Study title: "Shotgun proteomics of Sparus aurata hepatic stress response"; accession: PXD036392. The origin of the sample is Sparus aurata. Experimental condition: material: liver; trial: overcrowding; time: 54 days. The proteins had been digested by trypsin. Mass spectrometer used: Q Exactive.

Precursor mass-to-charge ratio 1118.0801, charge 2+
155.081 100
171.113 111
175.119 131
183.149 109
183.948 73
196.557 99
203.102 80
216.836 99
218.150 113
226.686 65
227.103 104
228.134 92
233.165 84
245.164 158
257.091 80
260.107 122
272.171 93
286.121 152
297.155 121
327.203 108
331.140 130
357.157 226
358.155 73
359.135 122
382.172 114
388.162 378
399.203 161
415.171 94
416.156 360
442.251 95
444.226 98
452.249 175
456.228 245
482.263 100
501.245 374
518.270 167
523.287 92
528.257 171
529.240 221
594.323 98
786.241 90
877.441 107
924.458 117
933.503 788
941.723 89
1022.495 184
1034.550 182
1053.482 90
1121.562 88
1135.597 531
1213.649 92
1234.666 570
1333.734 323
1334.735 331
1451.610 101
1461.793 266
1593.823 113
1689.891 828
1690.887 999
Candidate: GIGNGFPMGAVVTTPEIAASFAK
Probability correct: 0.99
Mods: none; Formula: C101H159N25O30S; Precursor error: +2.3 ppm; Intensity explained: 62%; Bond coverage: 13 of 22; Species: Sparus aurata; Neutral mass: 2234.146 Da; Residues whose order the peaks leave open: G1-I2, N4-F6, P7-M8, G9-A10, P15-I17, S20-F21, A22-K23
Marked peaks:
1690.89: y17 iso1
1689.89: y17
933.50: y9
1234.67: y12
1135.60: y11
1334.74: y13 iso1
1333.73: y13
1461.79: y15
456.23: internal PMGAV
357.16: internal PMGA
529.24: b6-NH3
1034.55: y10
452.25: y4
528.26: b6-H2O
286.12: internal PMG
260.11: internal MGA
382.17: b5-NH3
218.15: y2
171.11: b2
327.20: internal GAVV
227.10: internal PE
482.26: internal PEIAA
594.32: y6
228.13: b3
523.29: y5
203.10: internal TT